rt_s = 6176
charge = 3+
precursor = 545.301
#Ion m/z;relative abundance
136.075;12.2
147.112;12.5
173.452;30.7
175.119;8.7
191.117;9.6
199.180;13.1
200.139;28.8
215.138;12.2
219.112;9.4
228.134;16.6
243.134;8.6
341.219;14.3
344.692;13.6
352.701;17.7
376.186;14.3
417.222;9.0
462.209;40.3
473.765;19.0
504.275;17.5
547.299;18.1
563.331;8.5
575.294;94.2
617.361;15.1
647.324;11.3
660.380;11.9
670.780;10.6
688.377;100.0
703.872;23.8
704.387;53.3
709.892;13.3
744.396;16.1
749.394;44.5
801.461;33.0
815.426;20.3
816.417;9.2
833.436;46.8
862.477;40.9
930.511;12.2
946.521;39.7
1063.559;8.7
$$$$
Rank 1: [Formyl]-RYNLLLESLKNDK (fair)
Observed mass: 1632.881 Da
Assigned peaks: 136.075: imm(Y), 147.112: y(1), 200.139: NL-CO internal, 215.138: LE-CO internal, 228.134: NL internal, 243.134: LE internal, 341.219: NLL internal, 344.692: b(5)(2+), 352.701: y(6)(2+), 376.186: y(3), 417.222: y(7)(2+), 462.209: b(3), 473.765: y(8)(2+), 504.275: y(4), 547.299: a(4), 575.294: b(4), 617.361: y(5), 660.380: a(5), 688.377: b(5), 704.387: y(6), 744.396: b(12)(2+), 801.461: b(6), 815.426: y(7)-H2O, 816.417: y(7)-NH3, 833.436: y(7), 930.511: b(7), 946.521: y(8)

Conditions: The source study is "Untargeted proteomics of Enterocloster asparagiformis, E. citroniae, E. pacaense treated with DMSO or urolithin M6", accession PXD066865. Experimental condition: material: cell lysate; treatment: vehicle (DMSO); time: 4 h. The proteins were cleaved with trypsin. Instrument for these spectra: Orbitrap Fusion.